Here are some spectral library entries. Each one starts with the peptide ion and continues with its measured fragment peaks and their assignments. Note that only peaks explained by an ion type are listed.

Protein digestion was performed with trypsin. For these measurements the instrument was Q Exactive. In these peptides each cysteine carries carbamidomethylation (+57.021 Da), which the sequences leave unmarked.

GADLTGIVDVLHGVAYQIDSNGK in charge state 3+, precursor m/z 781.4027
101.069;43.8 = a(2)
110.071;32.0 = imm H
129.066;52.5 = b(2)
129.102;17.6 = y(1)-18
136.075;14.1 = imm Y
143.117;39.8 = internal-GI-28
147.113;10.8 = y(1)
159.076;9.0 = internal-TG
171.112;19.9 = internal-GI
204.134;19.8 = y(2)
215.138;11.1 = internal-LT
244.092;100.0 = b(3)
272.159;15.1 = internal-LTG
312.155;9.0 = internal-DLT-18
318.176;12.0 = y(3)
330.166;8.5 = internal-DLT
385.206;12.9 = internal-GIVD
405.207;27.3 = y(4)
520.234;27.6 = y(5)
633.317;13.9 = y(6)
924.440;11.3 = y(8)
995.473;20.3 = y(9)
1151.563;46.4 = y(11)
1288.613;58.2 = y(12)
Reliability: 99%

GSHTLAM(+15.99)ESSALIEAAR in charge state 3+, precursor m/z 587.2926
102.055;49.2 = imm E
110.071;90.6 = imm H
175.118;85.8 = y(1)
187.143;17.4 = internal-TL-28
215.139;36.3 = internal-TL
317.191;55.0 = y(3)
383.165;15.5 = b(4)
446.235;85.0 = y(4)
549.279;17.6 = b(6)-18
559.321;100.0 = y(5)
567.287;25.9 = b(6)
650.324;41.9 = b(7)-64
672.401;85.1 = y(6)
714.323;23.3 = b(7)
743.438;50.2 = y(7)
830.467;47.1 = y(8)
843.367;22.9 = b(8)
Reliability: 99%

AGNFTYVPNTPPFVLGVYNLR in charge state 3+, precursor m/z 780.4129
120.081;17.8 = imm F
129.066;3.3 = b(2)
136.076;38.9 = imm Y
175.119;16.7 = y(1)
200.140;5.1 = internal-NL-28
212.103;18.3 = internal-PN
217.134;5.1 = internal-PF-28
228.134;10.5 = internal-NL
237.124;3.4 = internal-TY-28
243.108;14.6 = b(3)
245.129;10.7 = internal-PF
250.119;5.3 = internal-YN-28
265.119;3.8 = internal-TY
278.113;12.8 = internal-YN
295.140;4.5 = internal-PNT-18
313.151;7.1 = internal-PNT
342.182;6.8 = internal-PPF
344.196;6.4 = internal-PFV
441.250;12.8 = internal-PPFV
565.309;14.4 = y(4)
664.383;5.4 = y(5)
721.401;80.6 = y(6)
736.333;4.5 = b(7)-17
753.358;4.2 = b(7)
834.486;52.2 = y(7)
933.545;13.5 = y(8)
1080.618;8.8 = y(9)
1177.672;46.4 = y(10)
1274.714;100.0 = y(11)
Reliability: 99%

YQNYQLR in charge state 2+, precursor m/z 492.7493
101.071;4.9 = imm Q
136.076;100.0 = imm Y
158.093;3.9 = y(1)-17
175.119;11.5 = y(1)
250.120;1.4 = internal-NY-28
275.102;4.0 = b(2)-17
278.115;1.1 = internal-NY
288.204;4.7 = y(2)
292.130;5.9 = b(2)
389.146;2.1 = b(3)-17
399.234;1.6 = y(3)-17
406.172;4.6 = b(3)
416.261;4.0 = y(3)
579.325;8.6 = y(4)
676.339;2.2 = y(5)-17
693.369;39.4 = y(5)
804.400;21.1 = y(6)-17
821.422;6.8 = y(6)
Reliability: 99%

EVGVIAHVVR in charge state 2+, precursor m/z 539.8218
102.054;12.1 = a(1)
110.071;26.2 = imm H
175.118;27.6 = y(1)
201.123;83.1 = a(2)
209.103;11.6 = internal-AH
209.138;4.6 = internal-HV-28
211.108;36.2 = b(2)-18
229.118;10.0 = b(2)
237.134;7.7 = internal-HV
268.128;8.8 = b(3)-18
270.180;4.9 = internal-GVI
274.188;9.9 = y(2)
286.138;13.2 = b(3)
308.170;9.5 = internal-AHV
322.185;10.7 = internal-IAH
367.195;8.2 = b(4)-18
373.253;12.6 = y(3)
421.252;5.5 = internal-VIAH
425.764;3.5 = y(8)^2+
493.288;3.4 = y(4)-17
510.314;52.5 = y(4)
581.351;82.5 = y(5)
694.434;100.0 = y(6)
793.498;4.6 = y(7)
833.501;3.3 = y(8)-17
850.525;89.3 = y(8)
Reliability: 99%